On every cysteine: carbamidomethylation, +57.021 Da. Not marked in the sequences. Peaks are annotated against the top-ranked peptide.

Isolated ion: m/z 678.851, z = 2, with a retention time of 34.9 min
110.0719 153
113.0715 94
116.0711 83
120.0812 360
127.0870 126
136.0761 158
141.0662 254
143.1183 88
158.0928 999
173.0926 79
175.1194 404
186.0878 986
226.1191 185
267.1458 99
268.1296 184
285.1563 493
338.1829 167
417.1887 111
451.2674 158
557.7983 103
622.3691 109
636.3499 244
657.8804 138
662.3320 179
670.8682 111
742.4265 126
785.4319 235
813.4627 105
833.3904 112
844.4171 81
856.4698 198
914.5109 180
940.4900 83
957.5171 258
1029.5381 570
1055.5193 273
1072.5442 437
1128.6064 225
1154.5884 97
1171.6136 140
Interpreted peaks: 175.1194 [y1]; 338.1829 [y2]; 451.2674 [y3]; 622.3691 [y4]; 785.4319 [y5]; 856.4698 [y6]; 957.5171 [y7]; 1072.5442 [y8]; 1171.6136 [y9]; 186.0878 [b2]; 285.1563 [b3]; 940.4900 [y7-NH3]; 1055.5193 [y8-NH3]; 1154.5884 [y9-NH3]; 267.1458 [b3-H2O]; 268.1296 [b3-NH3]; 158.0928 [a2]; 173.0926 [internal TA]; 136.0761 [imm. Y]
Putative peptide: NAVDTAYK[+43.0058]LYR
Confidence: 0.90
Modified residues: carbamylation on K8
Formula: C60H93N17O19
Monoisotopic mass: 1355.6834 Da
Backbone bonds with an ion: 9 of 10
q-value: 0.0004
Source protein: Putative Outer membrane efflux protein (NITINOP_0492, A0A0S4KM01)
Protein positions: 458-468
Taxon: Candidatus Nitrospira
Neutral mass: 1355.687 Da

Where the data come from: Organism of origin: Candidatus Nitrospira inopinata. Proteomics of the comammox bacterium Nitrospira inopinata grown on guanidine or ammonium as sole substrate. The design compares protein expression between the two substrate treatments, with replicate cultures. Digestion was done with trypsin. Data were collected with HCD fragmentation on Q Exactive HF.